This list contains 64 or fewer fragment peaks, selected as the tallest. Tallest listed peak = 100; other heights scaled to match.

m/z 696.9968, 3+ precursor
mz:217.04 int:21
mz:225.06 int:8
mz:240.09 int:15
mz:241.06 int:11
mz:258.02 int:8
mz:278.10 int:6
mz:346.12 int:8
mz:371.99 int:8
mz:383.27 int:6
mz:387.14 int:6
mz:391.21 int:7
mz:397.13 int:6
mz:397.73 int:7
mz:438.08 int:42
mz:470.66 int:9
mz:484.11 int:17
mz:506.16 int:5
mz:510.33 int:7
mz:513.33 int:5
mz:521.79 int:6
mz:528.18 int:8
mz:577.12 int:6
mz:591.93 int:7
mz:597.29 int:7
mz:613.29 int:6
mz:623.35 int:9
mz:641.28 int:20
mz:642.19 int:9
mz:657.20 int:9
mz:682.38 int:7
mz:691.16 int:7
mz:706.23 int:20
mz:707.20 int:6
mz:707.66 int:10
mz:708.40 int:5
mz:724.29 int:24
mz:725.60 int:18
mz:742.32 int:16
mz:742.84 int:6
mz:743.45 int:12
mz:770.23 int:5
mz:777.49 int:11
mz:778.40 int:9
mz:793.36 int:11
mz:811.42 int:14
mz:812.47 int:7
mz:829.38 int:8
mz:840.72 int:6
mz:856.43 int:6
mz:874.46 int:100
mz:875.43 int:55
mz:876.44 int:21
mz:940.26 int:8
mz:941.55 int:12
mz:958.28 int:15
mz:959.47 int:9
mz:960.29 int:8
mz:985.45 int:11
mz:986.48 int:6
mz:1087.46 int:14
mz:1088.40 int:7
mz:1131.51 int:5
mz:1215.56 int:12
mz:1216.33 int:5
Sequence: SHTSDLTSEEQPASLDIMK
Posterior probability: 99%
Other contenders: none close
Modified residues: none | Calculated monoisotopic mass: 2087.9681 Da | Precursor mass error: +0.2 ppm | Share of listed intensity explained: 63% | Measured neutral mass: 2087.969 Da | Peptide ends: one end was not made by the enzyme
Fragment annotation:
mz:217.04 int:21 <unknown>
mz:225.06 int:8 <b2>
mz:240.09 int:15 <unknown>
mz:241.06 int:11 <unknown>
mz:258.02 int:8 <unknown>
mz:278.10 int:6 <y2>
mz:346.12 int:8 <unknown>
mz:371.99 int:8 <b7++>
mz:383.27 int:6 <unknown>
mz:387.14 int:6 <unknown>
mz:391.21 int:7 <y3>
mz:397.13 int:6 <unknown>
mz:397.73 int:7 <unknown>
mz:438.08 int:42 <y8++>
mz:470.66 int:9 <b9-H2O++>
mz:484.11 int:17 <unknown>
mz:506.16 int:5 <y4>
mz:510.33 int:7 <unknown>
mz:513.33 int:5 <unknown>
mz:521.79 int:6 <unknown>
mz:528.18 int:8 <b5>
mz:577.12 int:6 <unknown>
mz:591.93 int:7 <unknown>
mz:597.29 int:7 <unknown>
mz:613.29 int:6 <a6>
mz:623.35 int:9 <b6-H2O>
mz:641.28 int:20 <b6>
mz:642.19 int:9 <b6 M+1>
mz:657.20 int:9 <b12++>
mz:682.38 int:7 <unknown>
mz:691.16 int:7 <unknown>
mz:706.23 int:20 <y6>
mz:707.20 int:6 <y6 M+1>
mz:707.66 int:10 <unknown>
mz:708.40 int:5 <unknown>
mz:724.29 int:24 <b7-H2O>
mz:725.60 int:18 <unknown>
mz:742.32 int:16 <b7>
mz:742.84 int:6 <unknown>
mz:743.45 int:12 <unknown>
mz:770.23 int:5 <unknown>
mz:777.49 int:11 <y7>
mz:778.40 int:9 <unknown>
mz:793.36 int:11 <unknown>
mz:811.42 int:14 <b8-H2O>
mz:812.47 int:7 <b8-H2O M+1>
mz:829.38 int:8 <b8>
mz:840.72 int:6 <unknown>
mz:856.43 int:6 <y8-H2O>
mz:874.46 int:100 <y8>
mz:875.43 int:55 <y8 M+1>
mz:876.44 int:21 <unknown>
mz:940.26 int:8 <unknown>
mz:941.55 int:12 <unknown>
mz:958.28 int:15 <b9>
mz:959.47 int:9 <b9 M+1>
mz:960.29 int:8 <unknown>
mz:985.45 int:11 <y9-NH3>
mz:986.48 int:6 <y9-NH3 M+1>
mz:1087.46 int:14 <b10>
mz:1088.40 int:7 <b10 M+1>
mz:1131.51 int:5 <y10>
mz:1215.56 int:12 <b11>
mz:1216.33 int:5 <unknown>

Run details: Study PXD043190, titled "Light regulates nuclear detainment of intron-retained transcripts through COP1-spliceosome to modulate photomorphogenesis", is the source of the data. Sample species: Arabidopsis thaliana. Conditions of this sample: genotype: DCS5 overexpression (YFP tag); treatment: immunoprecipitation bait DCS5 (YFP tag). The sample was digested using trypsin. The peptide ions were fragmented by HCD; the mass spectrometer was Orbitrap Fusion. Low-resolution MS/MS; allow 0.5 m/z on fragment masses.